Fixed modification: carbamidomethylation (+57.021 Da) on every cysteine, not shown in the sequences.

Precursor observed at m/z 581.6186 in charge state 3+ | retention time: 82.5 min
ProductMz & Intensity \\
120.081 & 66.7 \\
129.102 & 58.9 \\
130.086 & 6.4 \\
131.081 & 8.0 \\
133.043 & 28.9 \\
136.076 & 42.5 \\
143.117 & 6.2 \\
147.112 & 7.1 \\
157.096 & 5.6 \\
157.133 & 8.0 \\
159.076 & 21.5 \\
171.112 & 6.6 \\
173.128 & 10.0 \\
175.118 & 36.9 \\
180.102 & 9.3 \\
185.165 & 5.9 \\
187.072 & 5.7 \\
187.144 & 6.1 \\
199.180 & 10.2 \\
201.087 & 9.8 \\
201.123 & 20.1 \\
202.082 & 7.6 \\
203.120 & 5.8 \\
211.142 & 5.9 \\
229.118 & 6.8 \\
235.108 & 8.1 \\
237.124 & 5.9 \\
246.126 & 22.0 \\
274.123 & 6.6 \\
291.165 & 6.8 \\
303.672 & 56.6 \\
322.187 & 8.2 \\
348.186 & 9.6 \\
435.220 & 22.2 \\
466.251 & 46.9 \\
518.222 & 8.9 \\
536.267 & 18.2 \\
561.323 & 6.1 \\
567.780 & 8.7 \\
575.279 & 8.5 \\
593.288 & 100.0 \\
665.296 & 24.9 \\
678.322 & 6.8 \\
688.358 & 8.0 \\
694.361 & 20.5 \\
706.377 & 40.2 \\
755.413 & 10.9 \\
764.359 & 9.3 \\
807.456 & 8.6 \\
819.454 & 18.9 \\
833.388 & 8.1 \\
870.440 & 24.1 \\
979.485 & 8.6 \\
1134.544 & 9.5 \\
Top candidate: IM[Oxidation]AGEFVCLIGTSGSGK
Probability correct: 0.99
Mods: oxidation on M2; Precursor error: -2.2 ppm; Explained intensity: 48%; Bond coverage: 11 of 16; Source protein: Quaternary amine transport ATP-binding protein (IGS65_007385, A0AAX1K1G4); Location: 29-45; Measured neutral mass: 1741.834 Da
Assigned peaks: 120.081 -> immonium F, 129.102 -> y1-H2O, 130.086 -> y1-NH3, 133.043 -> immonium C(cam), 147.112 -> y1, 202.082 -> int(GSG), 291.165 -> y3, 348.186 -> y4, 435.220 -> y5, 518.222 -> b5, 536.267 -> y6, 575.279 -> y7-H2O, 593.288 -> y7, 665.296 -> b6, 688.358 -> y8-H2O, 706.377 -> y8, 764.359 -> b7, 819.454 -> y9, 979.485 -> y10

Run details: Origin (species): Streptococcus mutans serotype C. Sample conditions: material: cytoplasmic membrane; medium: Terleckyj defined medium; genotype: wild type. Protease used: trypsin. The mass spectrometer used for acquisition was Q Exactive HF.